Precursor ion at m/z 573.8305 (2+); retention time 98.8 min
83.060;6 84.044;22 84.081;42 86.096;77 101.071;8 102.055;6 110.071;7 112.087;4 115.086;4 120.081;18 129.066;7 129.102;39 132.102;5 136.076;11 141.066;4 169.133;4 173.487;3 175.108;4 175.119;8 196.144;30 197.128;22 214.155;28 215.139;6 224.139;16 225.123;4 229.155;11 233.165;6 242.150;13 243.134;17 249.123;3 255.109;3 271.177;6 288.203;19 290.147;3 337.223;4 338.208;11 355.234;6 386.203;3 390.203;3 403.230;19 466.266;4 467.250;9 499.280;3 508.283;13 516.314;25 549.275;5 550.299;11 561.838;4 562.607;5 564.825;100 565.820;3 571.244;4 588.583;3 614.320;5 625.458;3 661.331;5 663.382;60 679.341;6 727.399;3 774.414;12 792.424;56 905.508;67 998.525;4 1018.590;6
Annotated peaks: E-18 immonium (84.04), L/I immonium (86.10), a1 (101.07), E immonium (102.06), R-17 immonium (112.09), F immonium (120.08), y1 (132.10), a2 (214.16), internal LE-28 (215.14), b2-18 (224.14), b2-17 (225.12), b2 (242.15), internal LE (243.13), y2-17 (271.18), y2 (288.20), b3-18 (337.22), b3-17 (338.21), b3 (355.23), y3-17 (386.20), internal LEF (390.20), y3 (403.23), b4-18 (466.27), b4-17 (467.25), b8^2+ (508.28), y4 (516.31), prec-18^2+ (564.83), b5-17 (614.32), y5 (663.38), b6-17 (727.40), y6-18 (774.41), y6 (792.42), y7 (905.51), b8-17 (998.53), y8 (1018.59)
Rank 1: QLLEFLDRL
Probability correct: 0.99
PTMs: none
Formula: C53H87N13O15
Matched intensity: 71%
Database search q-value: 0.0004
Source protein: Tetratricopeptide repeat protein 5 (TTC5, Q8N0Z6)

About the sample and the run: Sample source (organism): Homo sapiens. Conditions of this sample: run type: fraction series; strain: SK-N-MC expressing HLA-A*02:01; material: cells; health: Ewing sarcoma; treatment: interferon gamma; dose: 100 IU/mL; time: 24 h; extract: HLA class I peptides (bb7.2 immunoprecipitation); fraction: 7. These peptides were analyzed without prior protease digestion. Mass spectrometer Orbitrap Fusion, fragmentation HCD.